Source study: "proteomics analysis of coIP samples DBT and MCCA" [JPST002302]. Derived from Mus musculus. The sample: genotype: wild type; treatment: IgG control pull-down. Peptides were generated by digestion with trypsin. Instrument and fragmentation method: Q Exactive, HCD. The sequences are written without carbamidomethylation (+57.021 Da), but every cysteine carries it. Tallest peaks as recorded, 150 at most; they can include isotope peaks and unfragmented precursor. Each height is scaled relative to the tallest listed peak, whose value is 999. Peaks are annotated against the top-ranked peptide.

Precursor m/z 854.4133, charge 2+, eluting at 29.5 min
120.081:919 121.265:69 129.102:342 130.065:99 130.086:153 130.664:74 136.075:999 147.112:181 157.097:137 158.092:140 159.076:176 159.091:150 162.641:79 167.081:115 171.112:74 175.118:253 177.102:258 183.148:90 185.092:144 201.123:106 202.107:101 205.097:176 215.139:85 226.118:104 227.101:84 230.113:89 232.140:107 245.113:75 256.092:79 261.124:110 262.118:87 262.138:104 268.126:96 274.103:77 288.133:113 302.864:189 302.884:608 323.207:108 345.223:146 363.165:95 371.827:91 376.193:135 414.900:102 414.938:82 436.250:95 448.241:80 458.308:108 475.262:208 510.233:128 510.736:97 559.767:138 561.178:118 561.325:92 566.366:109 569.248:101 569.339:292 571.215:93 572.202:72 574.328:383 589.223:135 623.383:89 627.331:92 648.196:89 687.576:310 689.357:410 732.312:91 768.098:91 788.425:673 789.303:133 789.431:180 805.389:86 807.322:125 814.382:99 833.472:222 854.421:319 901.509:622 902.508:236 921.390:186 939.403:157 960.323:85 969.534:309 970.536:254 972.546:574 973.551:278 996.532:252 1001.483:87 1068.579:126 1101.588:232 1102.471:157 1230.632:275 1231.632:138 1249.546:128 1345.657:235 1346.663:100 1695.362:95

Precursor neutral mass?
Take the m/z, subtract 1.00728, multiply what remains by 2, and you get 1706.812 Da.

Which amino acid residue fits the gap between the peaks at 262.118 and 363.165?
Between the peaks lies a gap of 101.047, matching threonine (T), for which the residue mass is 101.048.

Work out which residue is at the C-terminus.
R, arginine.

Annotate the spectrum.
y1+ at 175.118, y3+ at 376.193, y4+ at 475.262, y5+ at 574.328, y6+ at 689.357, y7+ at 788.425, y8+ at 901.509, y9+ at 972.546, y10+ at 1101.588, y11+ at 1230.632, y12+ at 1345.657, b2+ at 205.097, b3+ at 262.118, b4+ at 363.165, b8+ at 807.322, y1-NH3+ at 158.092, b6-H2O+ at 589.223, b8-H2O+ at 789.303, a2+ at 177.102, GTD-H2O internal at 256.092, GTD internal at 274.103, imm(F) at 120.081, y7+ iso1 at 789.431, y8+ iso1 at 902.508, y9+ iso1 at 973.551, y11+ iso1 at 1231.632, y12+ iso1 at 1346.663

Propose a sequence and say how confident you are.
GFGTDEQ[Deamidated]AIVDVVSNR, 0.99

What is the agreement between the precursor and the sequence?
Compared with the calculated m/z (854.4128), the error amounts to +0.5 ppm.

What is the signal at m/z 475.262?
m/z 475.262, ion y4+, the last 4 residues (VSNR), charge 1+.

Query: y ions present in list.
y1, y3, y4, y5, y6, y7, y8, y9, y10, y11 and y12.